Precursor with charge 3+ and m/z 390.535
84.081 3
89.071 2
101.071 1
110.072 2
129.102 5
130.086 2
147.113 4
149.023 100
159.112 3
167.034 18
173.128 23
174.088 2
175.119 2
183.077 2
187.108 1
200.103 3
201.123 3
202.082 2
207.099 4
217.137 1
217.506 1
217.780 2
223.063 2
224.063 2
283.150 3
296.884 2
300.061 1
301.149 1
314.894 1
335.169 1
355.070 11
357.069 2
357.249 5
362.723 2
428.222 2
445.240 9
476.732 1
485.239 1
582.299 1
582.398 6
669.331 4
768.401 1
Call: TVNSVSHPGSGK (99%)
Modified residues: none | Calculated mass: 1168.5836 Da | Share of listed intensity explained: 28% | Backbone bonds with an ion: 7 of 11 | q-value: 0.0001 | Protein: Treacle protein (Tcof1, O08784) | Order taken from the database: T1-V2, P8-G11
Annotation: 84.081 = immonium K-NH3, 110.072 = immonium H, 129.102 = y1-H2O, 130.086 = y1-NH3, 147.113 = y1, 173.128 = a2, 187.108 = y2-NH3, 201.123 = b2, 202.082 = internal GSG, 301.149 = internal VNS, 335.169 = y7^2, 428.222 = y9^2, 445.240 = y5, 476.732 = y10-NH3^2, 485.239 = y10^2, 582.299 = y6, 669.331 = y7, 768.401 = y8

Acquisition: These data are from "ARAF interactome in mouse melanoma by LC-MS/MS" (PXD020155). Material from Mus musculus was analysed. The sample: strain: NRAS-mutated mouse melanoma cells; material: cultured melanoma cells; medium: HAM F-12 with 10% fetal bovine serum; extract: anti-ARAF immunoprecipitation, on-bead tryptic digest. Proteolysis: trypsin. Fragmentation by HCD; spectra measured on Q Exactive HF-X.